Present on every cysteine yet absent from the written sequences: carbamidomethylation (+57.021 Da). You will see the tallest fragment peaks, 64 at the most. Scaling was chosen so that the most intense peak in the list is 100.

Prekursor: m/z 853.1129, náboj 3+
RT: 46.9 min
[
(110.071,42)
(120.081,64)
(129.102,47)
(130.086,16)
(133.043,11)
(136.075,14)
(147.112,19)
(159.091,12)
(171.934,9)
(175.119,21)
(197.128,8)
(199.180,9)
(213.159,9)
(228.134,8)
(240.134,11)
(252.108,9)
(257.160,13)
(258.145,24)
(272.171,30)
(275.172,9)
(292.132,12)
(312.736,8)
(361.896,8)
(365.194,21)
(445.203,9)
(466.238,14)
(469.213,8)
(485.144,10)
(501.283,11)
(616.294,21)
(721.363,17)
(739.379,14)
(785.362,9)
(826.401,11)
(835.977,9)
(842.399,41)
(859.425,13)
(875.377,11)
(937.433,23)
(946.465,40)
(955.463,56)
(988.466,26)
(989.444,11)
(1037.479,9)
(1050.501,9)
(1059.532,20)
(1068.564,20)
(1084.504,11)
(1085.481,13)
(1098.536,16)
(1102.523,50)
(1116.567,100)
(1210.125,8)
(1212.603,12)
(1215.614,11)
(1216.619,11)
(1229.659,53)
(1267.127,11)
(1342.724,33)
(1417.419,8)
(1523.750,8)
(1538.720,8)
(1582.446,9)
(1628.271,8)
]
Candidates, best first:
- INHTSSVSEFILLGLSSRPEDQK (confidence 0.99)
Formula: C111H181N31O38
Theoretical neutral mass: 2556.3184 Da
Error: -0.6 ppm
Bonds covered: 16 of 22
Order taken from the database: I1-N2, S5-V7, S17-R18, P19-D21
Matched peaks: 110.07 = immonium H, 120.08 = immonium F, 129.10 = y(1)-H2O, 130.09 = y(1)-NH3, 147.11 = y(1), 228.13 = b(2), 252.11 = int(NH), 257.16 = y(2)-H2O, 258.15 = y(2)-NH3, 275.17 = y(2), 365.19 = b(3), 466.24 = b(4), 616.29 = y(5), 721.36 = b(7)-H2O, 739.38 = b(7), 826.40 = b(8), 842.40 = y(7)-NH3, 859.43 = y(7), 937.43 = b(9)-H2O, 946.47 = y(8), 955.46 = b(9), 1059.53 = y(9), 1084.50 = b(10)-H2O, 1085.48 = b(10)-NH3, 1098.54 = y(10)-H2O, 1102.52 = b(10), 1116.57 = y(10), 1212.60 = y(11)-NH3, 1215.61 = b(11), 1216.62 = b(11) M+1, 1229.66 = y(11), 1342.72 = y(12)

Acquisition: The peptide ions were fragmented by HCD. Source: synthetic peptides.